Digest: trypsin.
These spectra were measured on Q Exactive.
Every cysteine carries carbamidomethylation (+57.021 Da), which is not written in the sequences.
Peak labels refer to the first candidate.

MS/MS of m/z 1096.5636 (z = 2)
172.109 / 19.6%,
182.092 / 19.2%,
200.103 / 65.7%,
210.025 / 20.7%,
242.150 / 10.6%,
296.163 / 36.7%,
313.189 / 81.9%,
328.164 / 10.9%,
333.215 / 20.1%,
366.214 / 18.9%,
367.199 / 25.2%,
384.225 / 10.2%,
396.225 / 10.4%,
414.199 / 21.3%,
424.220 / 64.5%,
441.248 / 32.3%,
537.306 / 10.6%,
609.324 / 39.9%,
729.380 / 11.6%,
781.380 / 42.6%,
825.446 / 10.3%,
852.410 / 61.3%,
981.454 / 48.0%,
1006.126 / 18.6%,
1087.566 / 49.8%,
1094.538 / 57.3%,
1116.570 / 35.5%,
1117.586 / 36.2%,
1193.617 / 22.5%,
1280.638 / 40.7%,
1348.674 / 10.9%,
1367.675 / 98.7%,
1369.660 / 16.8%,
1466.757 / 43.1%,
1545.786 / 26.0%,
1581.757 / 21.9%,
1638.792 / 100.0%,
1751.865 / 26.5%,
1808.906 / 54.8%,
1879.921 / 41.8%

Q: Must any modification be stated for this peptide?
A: Modifications to report: none.

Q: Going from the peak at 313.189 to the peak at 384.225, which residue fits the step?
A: It works out to 71.036, which fits alanine (A) (residue mass 71.037).

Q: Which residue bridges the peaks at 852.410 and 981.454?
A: The interval measures 129.044 and matches glutamate (E), residue mass 129.043.

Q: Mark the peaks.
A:
m/z 333.215: y3
m/z 609.324: y5
m/z 781.380: y7
m/z 852.410: y8
m/z 981.454: y9
m/z 1094.538: y10
m/z 1193.617: y11
m/z 1280.638: y12
m/z 1367.675: y13
m/z 1466.757: y14
m/z 1581.757: y15
m/z 1638.792: y16
m/z 1751.865: y17
m/z 1808.906: y18
m/z 1879.921: y19
m/z 200.103: b2
m/z 313.189: b3
m/z 384.225: b4
m/z 441.248: b5
m/z 825.446: b9
m/z 182.092: b2-18
m/z 296.163: b3-17
m/z 366.214: b4-18
m/z 367.199: b4-17
m/z 424.220: b5-17
m/z 537.306: b6-17
m/z 172.109: a2
m/z 1087.566: precursor-18^2
m/z 242.150: int. IAG

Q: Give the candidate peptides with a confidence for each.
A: QAIAGLGDVSSVLEAGDFESVK 0.90

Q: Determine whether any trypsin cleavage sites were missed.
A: Count: 0.